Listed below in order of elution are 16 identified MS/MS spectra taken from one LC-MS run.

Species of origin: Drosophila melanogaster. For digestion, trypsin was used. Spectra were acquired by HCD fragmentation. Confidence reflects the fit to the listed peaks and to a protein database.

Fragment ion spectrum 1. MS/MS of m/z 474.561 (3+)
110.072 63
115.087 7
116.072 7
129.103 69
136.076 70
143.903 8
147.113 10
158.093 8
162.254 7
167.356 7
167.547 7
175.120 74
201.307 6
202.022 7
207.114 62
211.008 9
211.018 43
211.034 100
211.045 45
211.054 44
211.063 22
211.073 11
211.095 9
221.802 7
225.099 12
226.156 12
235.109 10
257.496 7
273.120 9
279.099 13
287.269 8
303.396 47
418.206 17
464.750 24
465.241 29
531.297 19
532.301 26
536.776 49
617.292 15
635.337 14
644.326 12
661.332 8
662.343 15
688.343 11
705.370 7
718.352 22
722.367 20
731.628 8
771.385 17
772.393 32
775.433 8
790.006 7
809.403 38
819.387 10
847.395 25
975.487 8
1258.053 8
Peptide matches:
- AYDPKEGKDNER | 99%
Labelled peaks:
m/z 175.120: y(1)
m/z 136.076: imm Y
m/z 207.114: a(2)
m/z 536.776: y(9)(2+)
m/z 847.395: y(7)
m/z 718.352: y(6)
m/z 418.206: y(3)
m/z 235.109: b(2)
m/z 975.487: y(8)
m/z 158.093: y(1)-NH3
m/z 661.332: y(5)

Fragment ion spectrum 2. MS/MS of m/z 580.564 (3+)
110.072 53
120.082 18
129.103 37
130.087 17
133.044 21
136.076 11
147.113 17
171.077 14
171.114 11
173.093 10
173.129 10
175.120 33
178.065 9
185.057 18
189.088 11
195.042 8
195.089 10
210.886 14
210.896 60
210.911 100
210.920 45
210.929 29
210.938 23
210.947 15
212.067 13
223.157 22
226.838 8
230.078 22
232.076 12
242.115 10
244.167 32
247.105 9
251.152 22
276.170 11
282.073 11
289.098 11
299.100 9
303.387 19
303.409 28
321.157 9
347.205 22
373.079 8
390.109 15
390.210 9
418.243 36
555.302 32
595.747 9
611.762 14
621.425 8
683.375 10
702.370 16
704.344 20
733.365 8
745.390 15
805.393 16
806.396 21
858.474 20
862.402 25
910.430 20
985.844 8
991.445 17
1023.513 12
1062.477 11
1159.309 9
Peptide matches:
- DNC(+57.02)QC(+57.02)AEC(+57.02)FHAATR | 99%
Labelled peaks:
m/z 110.072: imm H
m/z 418.243: y(4)
m/z 175.120: y(1)
m/z 555.302: y(5)
m/z 862.402: y(7)
m/z 230.078: b(2)
m/z 347.205: y(3)
m/z 133.044: imm C(cam)
m/z 120.082: imm F
m/z 991.445: y(8)
m/z 702.370: y(6)
m/z 390.109: b(3)
m/z 611.762: y(10)(2+)
m/z 212.067: b(2)-H2O
m/z 1062.477: y(9)
m/z 276.170: y(2)
m/z 373.079: b(3)-NH3

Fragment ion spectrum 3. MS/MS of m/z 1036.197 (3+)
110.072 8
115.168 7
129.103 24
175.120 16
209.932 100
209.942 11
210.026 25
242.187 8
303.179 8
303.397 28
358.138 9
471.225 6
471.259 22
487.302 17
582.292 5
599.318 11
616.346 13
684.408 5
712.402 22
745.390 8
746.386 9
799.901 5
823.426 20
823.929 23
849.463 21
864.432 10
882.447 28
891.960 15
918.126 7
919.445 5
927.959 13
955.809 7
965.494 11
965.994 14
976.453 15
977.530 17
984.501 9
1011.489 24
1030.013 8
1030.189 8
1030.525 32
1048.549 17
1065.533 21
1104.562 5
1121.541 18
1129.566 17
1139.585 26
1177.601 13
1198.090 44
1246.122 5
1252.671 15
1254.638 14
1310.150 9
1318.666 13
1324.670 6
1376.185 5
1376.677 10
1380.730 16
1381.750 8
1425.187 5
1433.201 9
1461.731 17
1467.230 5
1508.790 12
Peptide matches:
- LKNDQIHQAEFHHQQIKEHEEAIQR | 98%
Labelled peaks:
m/z 1198.090: y(19)(2+)
m/z 1030.525: p-NH3(3+)
m/z 882.447: y(7)
m/z 1139.585: y(9)
m/z 1011.489: y(8)
m/z 823.929: y(13)(2+) iso1
m/z 712.402: b(6)
m/z 471.259: b(4)
m/z 849.463: b(7)
m/z 1065.533: y(17)(2+)
m/z 823.426: y(13)(2+)
m/z 487.302: y(4)
m/z 1048.549: b(9)
m/z 977.530: b(8)
m/z 1129.566: y(18)(2+)
m/z 1461.731: b(12)
m/z 1380.730: y(11)
m/z 175.120: y(1)
m/z 1252.671: y(10)
m/z 891.960: y(14)(2+)
m/z 1254.638: y(20)(2+)
m/z 965.994: y(15)(2+) iso1
m/z 1318.666: y(21)(2+)
m/z 1177.601: b(10)
m/z 927.959: b(15)(2+)
m/z 616.346: y(5)
m/z 1508.790: y(12)
m/z 965.494: y(15)(2+)
m/z 599.318: b(5)
m/z 864.432: y(7)-H2O
m/z 1376.677: y(22)(2+) iso1
m/z 358.138: int. NDQ
m/z 746.386: y(12)-NH3(2+)
m/z 1310.150: y(21)-NH3(2+)
m/z 984.501: b(16)(2+)
m/z 1433.201: y(23)(2+)
m/z 745.390: y(6)
m/z 303.179: y(2)
m/z 110.072: imm H
m/z 242.187: b(2)
m/z 1030.189: p-H2O(3+)
m/z 1030.013: y(16)(2+)
m/z 1324.670: b(11)
m/z 471.225: int. NDQI
m/z 799.901: b(13)(2+)
m/z 1104.562: b(18)-NH3(2+)
m/z 919.445: b(15)-NH3(2+)
m/z 582.292: b(5)-NH3
m/z 1376.185: y(22)(2+)
m/z 1246.122: b(20)(2+)
m/z 684.408: a(6)

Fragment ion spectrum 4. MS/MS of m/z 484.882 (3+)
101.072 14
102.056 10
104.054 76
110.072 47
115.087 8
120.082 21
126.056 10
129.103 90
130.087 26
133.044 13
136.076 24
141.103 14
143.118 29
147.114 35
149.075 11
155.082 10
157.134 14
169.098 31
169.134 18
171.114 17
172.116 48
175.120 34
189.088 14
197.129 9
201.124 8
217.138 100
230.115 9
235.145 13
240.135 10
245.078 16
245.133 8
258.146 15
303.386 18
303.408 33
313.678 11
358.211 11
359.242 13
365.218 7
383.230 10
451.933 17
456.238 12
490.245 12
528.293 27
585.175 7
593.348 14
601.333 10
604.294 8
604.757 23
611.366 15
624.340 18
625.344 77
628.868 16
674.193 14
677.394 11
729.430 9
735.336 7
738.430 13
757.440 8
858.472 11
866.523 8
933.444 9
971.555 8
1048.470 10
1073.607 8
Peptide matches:
- MIC(+57.02)DDGHTFTQK | 90%
Labelled peaks:
m/z 217.138: a(2)
m/z 129.103: y(1)-H2O
m/z 104.054: imm M
m/z 110.072: imm H
m/z 147.114: y(1)
m/z 130.087: y(1)-NH3
m/z 604.757: y(10)(2+)
m/z 120.082: imm F
m/z 624.340: y(5)
m/z 258.146: y(2)-NH3
m/z 101.072: imm Q
m/z 133.044: imm C(cam)
m/z 358.211: y(3)-H2O
m/z 1048.470: y(9)
m/z 933.444: y(8)
m/z 245.133: b(2)
Another precursor seems to contribute: VPAITIEKDKPNK [z=3] - b(2) 197.129, y(5) 601.333, y(6) 729.430, y(7) 858.472, y(8) 971.555

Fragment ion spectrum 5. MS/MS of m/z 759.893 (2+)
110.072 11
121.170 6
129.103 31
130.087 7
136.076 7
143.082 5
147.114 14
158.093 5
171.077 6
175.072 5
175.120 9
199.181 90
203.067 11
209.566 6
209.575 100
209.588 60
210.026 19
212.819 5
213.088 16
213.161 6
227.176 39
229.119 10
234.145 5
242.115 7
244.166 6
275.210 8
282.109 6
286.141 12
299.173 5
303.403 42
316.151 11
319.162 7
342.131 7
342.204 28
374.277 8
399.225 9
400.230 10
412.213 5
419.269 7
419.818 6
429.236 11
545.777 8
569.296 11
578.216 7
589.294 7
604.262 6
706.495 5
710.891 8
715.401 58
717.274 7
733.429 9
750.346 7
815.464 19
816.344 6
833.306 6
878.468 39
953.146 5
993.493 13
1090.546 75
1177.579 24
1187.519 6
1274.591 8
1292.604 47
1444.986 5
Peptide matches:
- LLDSPDYPEDVKK | 99%
Labelled peaks:
m/z 199.181: a(2)
m/z 1090.546: y(9)
m/z 715.401: y(6)
m/z 1292.604: y(11)
m/z 878.468: y(7)
m/z 227.176: b(2)
m/z 129.103: y(1)-H2O
m/z 342.204: b(3)
m/z 1177.579: y(10)
m/z 213.088: int. PD
m/z 147.114: y(1)
m/z 993.493: y(8)
m/z 569.296: int. PEDVK
m/z 203.067: int. DS
m/z 316.151: int. LDS
m/z 429.236: b(4)
m/z 229.119: int. LD
m/z 1274.591: y(11)-H2O
m/z 374.277: y(3)
m/z 545.777: y(9)(2+)
m/z 275.210: y(2)
m/z 717.274: int. PDYPED
m/z 130.087: y(1)-NH3
m/z 136.076: imm Y
m/z 342.131: int. PED
m/z 589.294: y(10)(2+)
m/z 175.072: int. DS-CO

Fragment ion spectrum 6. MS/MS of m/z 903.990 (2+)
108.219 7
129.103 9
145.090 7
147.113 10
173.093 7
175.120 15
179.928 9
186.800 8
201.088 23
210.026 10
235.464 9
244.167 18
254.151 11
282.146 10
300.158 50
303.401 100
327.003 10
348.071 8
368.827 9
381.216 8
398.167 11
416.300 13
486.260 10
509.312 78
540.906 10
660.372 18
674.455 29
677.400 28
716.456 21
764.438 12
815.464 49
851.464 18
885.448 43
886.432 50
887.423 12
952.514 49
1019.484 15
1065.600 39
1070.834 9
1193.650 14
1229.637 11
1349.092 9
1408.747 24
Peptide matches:
- EAVVSQQITSSPAPPAPK | 99%
Labelled peaks:
m/z 509.312: y(5)
m/z 300.158: b(3)
m/z 952.514: y(10)
m/z 1065.600: y(11)
m/z 677.400: y(7)
m/z 1408.747: y(14)
m/z 201.088: b(2)
m/z 851.464: y(9)
m/z 660.372: y(7)-NH3
m/z 244.167: y(2)
m/z 1193.650: y(12)
m/z 764.438: y(8)
m/z 147.113: y(1)
m/z 486.260: b(5)
m/z 282.146: b(3)-H2O
m/z 129.103: y(1)-H2O
m/z 381.216: b(4)-H2O
m/z 173.093: a(2)

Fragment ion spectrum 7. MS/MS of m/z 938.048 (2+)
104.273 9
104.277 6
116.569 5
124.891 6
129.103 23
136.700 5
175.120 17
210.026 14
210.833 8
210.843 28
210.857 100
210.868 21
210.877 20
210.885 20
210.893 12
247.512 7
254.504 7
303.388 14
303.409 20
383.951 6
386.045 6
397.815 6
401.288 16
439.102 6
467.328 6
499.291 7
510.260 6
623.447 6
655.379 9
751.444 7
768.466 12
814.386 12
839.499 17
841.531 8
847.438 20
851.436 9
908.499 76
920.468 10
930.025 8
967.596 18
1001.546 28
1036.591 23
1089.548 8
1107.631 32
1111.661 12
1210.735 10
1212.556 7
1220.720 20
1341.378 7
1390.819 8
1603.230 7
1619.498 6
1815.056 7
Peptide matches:
- LKENGLLAKPTHGDIIR | 90%
Labelled peaks:
m/z 908.499: y(8)
m/z 1107.631: y(10)
m/z 1036.591: y(9)
m/z 1220.720: y(11)
m/z 967.596: b(9)
m/z 175.120: y(1)
m/z 839.499: b(8)
m/z 401.288: y(3)
m/z 768.466: b(7)
m/z 655.379: b(6)
m/z 1390.819: y(13)
m/z 499.291: y(4)-NH3
m/z 751.444: b(7)-NH3

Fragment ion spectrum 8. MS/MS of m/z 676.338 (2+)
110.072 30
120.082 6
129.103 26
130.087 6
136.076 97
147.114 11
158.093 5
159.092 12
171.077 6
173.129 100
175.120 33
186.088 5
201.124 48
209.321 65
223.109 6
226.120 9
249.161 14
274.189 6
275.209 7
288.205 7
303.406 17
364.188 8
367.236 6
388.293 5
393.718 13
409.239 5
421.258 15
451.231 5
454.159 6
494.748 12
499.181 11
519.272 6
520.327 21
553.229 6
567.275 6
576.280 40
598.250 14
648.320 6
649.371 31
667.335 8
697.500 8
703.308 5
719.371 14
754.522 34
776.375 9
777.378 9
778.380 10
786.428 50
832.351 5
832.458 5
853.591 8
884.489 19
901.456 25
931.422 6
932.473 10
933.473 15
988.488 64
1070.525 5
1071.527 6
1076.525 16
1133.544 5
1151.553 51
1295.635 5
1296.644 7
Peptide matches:
- SLYSDHEVFVR | 99%
Labelled peaks:
m/z 173.129: a(2)
m/z 136.076: imm Y
m/z 988.488: y(8)
m/z 1151.553: y(9)
m/z 786.428: y(6)
m/z 201.124: b(2)
m/z 576.280: y(9)(2+)
m/z 175.120: y(1)
m/z 649.371: y(5)
m/z 110.072: imm H
m/z 901.456: y(7)
m/z 520.327: y(4)
m/z 421.258: y(3)
m/z 393.718: y(6)(2+)
m/z 494.748: y(8)(2+)
m/z 364.188: b(3)
m/z 667.335: p-H2O(2+)
m/z 120.082: imm F
m/z 274.189: y(2)
m/z 567.275: y(9)-H2O(2+)
m/z 931.422: b(8)
m/z 451.231: y(7)(2+)
m/z 703.308: b(6)
m/z 832.351: b(7)
m/z 158.093: y(1)-NH3
m/z 1133.544: y(9)-H2O

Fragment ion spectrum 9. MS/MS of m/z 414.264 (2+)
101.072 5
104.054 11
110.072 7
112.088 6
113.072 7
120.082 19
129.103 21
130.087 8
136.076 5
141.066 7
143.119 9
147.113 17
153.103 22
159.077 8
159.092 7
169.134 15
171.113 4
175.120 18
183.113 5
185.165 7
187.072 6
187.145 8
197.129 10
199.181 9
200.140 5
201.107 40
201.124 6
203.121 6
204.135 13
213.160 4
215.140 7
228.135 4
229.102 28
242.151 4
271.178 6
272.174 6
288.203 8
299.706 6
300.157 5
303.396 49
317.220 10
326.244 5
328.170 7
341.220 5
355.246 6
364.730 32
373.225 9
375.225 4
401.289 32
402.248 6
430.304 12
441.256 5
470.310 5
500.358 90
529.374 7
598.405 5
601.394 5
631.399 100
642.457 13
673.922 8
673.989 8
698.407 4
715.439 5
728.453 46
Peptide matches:
- VPMVLIR | 99%
Labelled peaks:
m/z 631.399: y(5)
m/z 500.358: y(4)
m/z 728.453: y(6)
m/z 201.107: int. PM-CO
m/z 401.289: y(3)
m/z 364.730: y(6)(2+)
m/z 229.102: int. PM
m/z 175.120: y(1)
m/z 169.134: a(2)
m/z 104.054: imm M
m/z 197.129: b(2)
m/z 288.203: y(2)
m/z 328.170: b(3)
m/z 185.165: int. VL-CO
m/z 271.178: y(2)-NH3
m/z 112.088: imm R-NH3
m/z 326.244: int. VLI
m/z 441.256: int. PMVL
m/z 213.160: int. VL

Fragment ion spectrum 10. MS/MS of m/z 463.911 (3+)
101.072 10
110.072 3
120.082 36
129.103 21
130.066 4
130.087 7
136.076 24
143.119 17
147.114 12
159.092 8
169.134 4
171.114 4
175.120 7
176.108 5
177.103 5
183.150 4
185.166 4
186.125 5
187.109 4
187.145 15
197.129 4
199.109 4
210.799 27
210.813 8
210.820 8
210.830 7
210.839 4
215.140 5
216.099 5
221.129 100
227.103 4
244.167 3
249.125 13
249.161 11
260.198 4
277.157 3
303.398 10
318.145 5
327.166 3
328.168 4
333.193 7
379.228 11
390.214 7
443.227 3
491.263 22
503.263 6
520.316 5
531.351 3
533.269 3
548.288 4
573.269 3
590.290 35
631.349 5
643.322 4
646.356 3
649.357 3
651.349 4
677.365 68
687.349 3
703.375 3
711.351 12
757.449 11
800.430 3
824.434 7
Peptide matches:
- SQINFPIGGATER | 99%
Labelled peaks:
m/z 120.082: imm F
m/z 590.290: b(5)
m/z 101.072: imm Q
m/z 175.120: y(1)
m/z 216.099: b(2)
m/z 703.375: y(7)
m/z 443.227: b(4)
m/z 533.269: y(5)
m/z 573.269: b(5)-NH3
m/z 800.430: b(7)
m/z 687.349: b(6)
Another precursor seems to contribute: TFSVTGWK [z=2] - y(1) 147.114, b(2) 249.125, y(2) 333.193, y(3) 390.214, y(4) 491.263, y(6) 677.365, y(7) 824.434

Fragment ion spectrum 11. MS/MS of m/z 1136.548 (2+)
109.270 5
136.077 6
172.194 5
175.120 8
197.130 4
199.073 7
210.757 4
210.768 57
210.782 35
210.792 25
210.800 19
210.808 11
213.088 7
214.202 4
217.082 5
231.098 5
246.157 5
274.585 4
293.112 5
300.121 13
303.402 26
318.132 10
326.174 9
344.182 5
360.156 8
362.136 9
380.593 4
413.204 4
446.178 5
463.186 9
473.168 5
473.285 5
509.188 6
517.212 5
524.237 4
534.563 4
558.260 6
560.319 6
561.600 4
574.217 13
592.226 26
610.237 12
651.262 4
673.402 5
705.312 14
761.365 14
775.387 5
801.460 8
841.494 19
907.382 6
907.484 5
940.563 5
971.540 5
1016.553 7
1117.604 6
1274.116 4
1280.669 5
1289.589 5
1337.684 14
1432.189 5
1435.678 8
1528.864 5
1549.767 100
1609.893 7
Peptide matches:
- EYSETIPDGYTSQQLSNLAR | 99%
Labelled peaks:
m/z 1549.767: y(14)
m/z 592.226: b(5)-H2O
m/z 705.312: b(6)-H2O
m/z 1337.684: y(12)
m/z 300.121: int. SET-H2O
m/z 610.237: b(5)
m/z 318.132: int. SET
m/z 326.174: int. IPD
m/z 362.136: b(3)-H2O
m/z 1435.678: y(13)-NH3
m/z 175.120: y(1)
m/z 801.460: y(7)
m/z 1016.553: y(9)
m/z 560.319: y(5)
m/z 509.188: b(4)
m/z 136.077: imm Y
m/z 1117.604: y(10)
m/z 673.402: y(6)
m/z 344.182: int. ETI
m/z 1280.669: y(11)
m/z 246.157: y(2)
m/z 473.285: y(4)
m/z 775.387: y(14)(2+)
m/z 293.112: b(2)

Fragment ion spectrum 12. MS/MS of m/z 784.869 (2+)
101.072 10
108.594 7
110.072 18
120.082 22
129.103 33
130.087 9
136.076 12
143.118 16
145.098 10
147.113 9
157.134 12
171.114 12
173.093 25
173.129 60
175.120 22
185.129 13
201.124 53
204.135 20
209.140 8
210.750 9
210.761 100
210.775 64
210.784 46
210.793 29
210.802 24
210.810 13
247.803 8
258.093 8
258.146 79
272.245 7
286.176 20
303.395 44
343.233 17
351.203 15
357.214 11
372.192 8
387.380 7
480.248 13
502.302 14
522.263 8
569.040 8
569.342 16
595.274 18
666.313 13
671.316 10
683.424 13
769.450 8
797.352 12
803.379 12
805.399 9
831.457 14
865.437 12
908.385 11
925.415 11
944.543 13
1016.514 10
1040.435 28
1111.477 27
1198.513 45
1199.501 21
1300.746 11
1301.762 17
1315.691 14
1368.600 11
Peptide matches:
- SLGLSADQMADEFGK | 99%
Labelled peaks:
m/z 258.146: b(3)
m/z 173.129: a(2)
m/z 201.124: b(2)
m/z 1198.513: y(11)
m/z 129.103: y(1)-H2O
m/z 1040.435: y(9)
m/z 1111.477: y(10)
m/z 120.082: imm F
m/z 204.135: y(2)
m/z 595.274: y(5)
m/z 351.203: y(3)
m/z 666.313: y(6)
m/z 480.248: y(4)
m/z 797.352: y(7)
m/z 908.385: y(8)-NH3
m/z 925.415: y(8)
m/z 101.072: imm Q
m/z 147.113: y(1)
m/z 130.087: y(1)-NH3

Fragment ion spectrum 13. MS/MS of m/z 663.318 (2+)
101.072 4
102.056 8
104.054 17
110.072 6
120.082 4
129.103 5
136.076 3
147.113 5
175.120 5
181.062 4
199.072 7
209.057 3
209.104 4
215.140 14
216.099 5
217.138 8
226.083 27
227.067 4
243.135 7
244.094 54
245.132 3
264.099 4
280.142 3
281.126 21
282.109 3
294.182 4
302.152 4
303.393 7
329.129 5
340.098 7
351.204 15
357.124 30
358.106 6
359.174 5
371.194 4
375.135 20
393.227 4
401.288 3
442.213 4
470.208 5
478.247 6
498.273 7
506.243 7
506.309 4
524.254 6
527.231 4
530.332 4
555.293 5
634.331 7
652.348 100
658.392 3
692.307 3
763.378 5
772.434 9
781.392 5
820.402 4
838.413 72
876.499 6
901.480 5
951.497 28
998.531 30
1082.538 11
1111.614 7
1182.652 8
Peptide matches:
- ENMLGEPGFGFK | 99%
Labelled peaks:
m/z 652.348: y(6)
m/z 838.413: y(8)
m/z 244.094: b(2)
m/z 357.124: b(3)-H2O
m/z 951.497: y(9)
m/z 226.083: b(2)-H2O
m/z 375.135: b(3)
m/z 104.054: imm M
m/z 351.204: y(3)
m/z 1082.538: y(10)
m/z 217.138: int. ML-CO
m/z 102.056: a(1)
m/z 506.243: int. PGFGF
m/z 498.273: y(4)
m/z 358.106: b(3)-NH3
m/z 555.293: y(5)
m/z 763.378: y(7)-H2O
m/z 470.208: b(4)-H2O
m/z 781.392: y(7)
m/z 147.113: y(1)
m/z 359.174: int. NML
m/z 129.103: y(1)-H2O
m/z 216.099: a(2)
m/z 227.067: b(2)-NH3
m/z 120.082: imm F
m/z 302.152: int. PGF
m/z 820.402: y(8)-H2O
m/z 294.182: y(2)
m/z 527.231: b(5)-H2O
m/z 245.132: int. ML

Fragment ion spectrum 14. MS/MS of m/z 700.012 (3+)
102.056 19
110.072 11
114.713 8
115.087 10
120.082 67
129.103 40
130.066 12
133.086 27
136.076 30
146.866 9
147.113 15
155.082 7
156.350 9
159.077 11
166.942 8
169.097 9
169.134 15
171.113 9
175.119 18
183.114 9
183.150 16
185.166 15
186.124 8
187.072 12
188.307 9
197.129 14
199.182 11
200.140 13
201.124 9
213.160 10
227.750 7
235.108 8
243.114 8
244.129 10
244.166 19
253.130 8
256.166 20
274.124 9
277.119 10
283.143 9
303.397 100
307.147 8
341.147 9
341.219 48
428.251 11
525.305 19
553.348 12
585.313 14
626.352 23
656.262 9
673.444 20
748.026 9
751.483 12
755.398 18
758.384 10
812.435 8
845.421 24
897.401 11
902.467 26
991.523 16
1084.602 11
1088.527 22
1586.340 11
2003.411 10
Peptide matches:
- AALYYDAELGEFETPSPPK | 99%
Labelled peaks:
m/z 120.082: imm F
m/z 341.219: y(3)
m/z 129.103: y(1)-H2O
m/z 136.076: imm Y
m/z 902.467: y(8)
m/z 626.352: y(6)
m/z 1088.527: y(10)
m/z 256.166: b(3)
m/z 244.166: y(2)
m/z 102.056: imm E
m/z 525.305: y(5)
m/z 755.398: y(7)
m/z 147.113: y(1)
m/z 428.251: y(4)
m/z 897.401: b(8)
m/z 115.087: a(2)
m/z 171.113: y(3)(2+)

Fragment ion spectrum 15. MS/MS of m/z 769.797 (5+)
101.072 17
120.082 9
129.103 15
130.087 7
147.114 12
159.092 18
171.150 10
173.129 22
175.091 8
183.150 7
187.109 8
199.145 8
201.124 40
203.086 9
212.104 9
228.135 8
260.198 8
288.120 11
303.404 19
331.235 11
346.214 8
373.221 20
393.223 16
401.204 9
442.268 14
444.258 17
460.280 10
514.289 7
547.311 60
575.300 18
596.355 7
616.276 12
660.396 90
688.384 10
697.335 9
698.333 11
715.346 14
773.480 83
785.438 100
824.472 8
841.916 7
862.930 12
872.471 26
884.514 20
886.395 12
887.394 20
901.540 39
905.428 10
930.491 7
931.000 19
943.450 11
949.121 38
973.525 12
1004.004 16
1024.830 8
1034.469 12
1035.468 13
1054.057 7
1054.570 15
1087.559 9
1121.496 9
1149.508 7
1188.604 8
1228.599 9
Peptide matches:
- LSGSQDLLDHKEQSSVSETDKGISSTDVQLLSEALK | 90%
Labelled peaks:
m/z 660.396: y(6)
m/z 773.480: y(7)
m/z 547.311: y(5)
m/z 201.124: b(2)
m/z 901.540: y(8)
m/z 949.121: b(27)(3+)
m/z 173.129: a(2)
m/z 884.514: y(8)-NH3
m/z 101.072: imm Q
m/z 129.103: y(1)-H2O
m/z 442.268: y(4)-H2O
m/z 862.930: b(16)(2+)
m/z 147.114: y(1)
m/z 288.120: int. SEA
m/z 331.235: y(3)
m/z 460.280: y(4)
m/z 401.204: int. LSEA
m/z 1024.830: b(29)(3+)
m/z 187.109: int. SV
m/z 260.198: y(2)
m/z 228.135: int. VQ
m/z 130.087: y(1)-NH3

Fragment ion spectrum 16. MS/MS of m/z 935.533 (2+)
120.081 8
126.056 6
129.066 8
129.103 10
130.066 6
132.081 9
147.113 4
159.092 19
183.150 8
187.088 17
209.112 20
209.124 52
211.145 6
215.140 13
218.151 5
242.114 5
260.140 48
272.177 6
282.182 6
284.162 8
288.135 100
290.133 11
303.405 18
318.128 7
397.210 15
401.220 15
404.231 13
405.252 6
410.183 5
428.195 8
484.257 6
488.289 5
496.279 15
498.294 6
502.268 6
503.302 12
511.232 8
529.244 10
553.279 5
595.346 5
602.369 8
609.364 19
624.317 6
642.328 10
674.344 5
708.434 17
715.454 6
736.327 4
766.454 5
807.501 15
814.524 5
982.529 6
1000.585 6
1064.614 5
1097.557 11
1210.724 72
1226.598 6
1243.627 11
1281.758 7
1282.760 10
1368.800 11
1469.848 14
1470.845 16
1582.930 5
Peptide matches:
- TWITSAPIADVIVVWAK | 99%
Labelled peaks:
m/z 288.135: b(2)
m/z 1210.724: y(11)
m/z 260.140: a(2)
m/z 609.364: int. PIADVI
m/z 159.092: imm W
m/z 1470.845: y(14) iso1
m/z 397.210: int. PIAD
m/z 496.279: int. PIADV
m/z 401.220: b(3)
m/z 1469.848: y(14)
m/z 404.231: y(3)
m/z 215.140: int. IT
m/z 503.302: y(4)
m/z 1368.800: y(13)
m/z 129.103: y(1)-H2O
m/z 1282.760: y(12) iso1
m/z 642.328: b(6)-H2O
m/z 602.369: y(5)
m/z 183.150: int. PI-CO
m/z 1281.758: y(12)
m/z 715.454: y(6)
m/z 502.268: b(4)
m/z 484.257: b(4)-H2O
m/z 211.145: int. PI
m/z 282.182: int. API
m/z 1000.585: y(9)
m/z 218.151: y(2)
m/z 814.524: y(7)
m/z 1582.930: y(15)
m/z 147.113: y(1)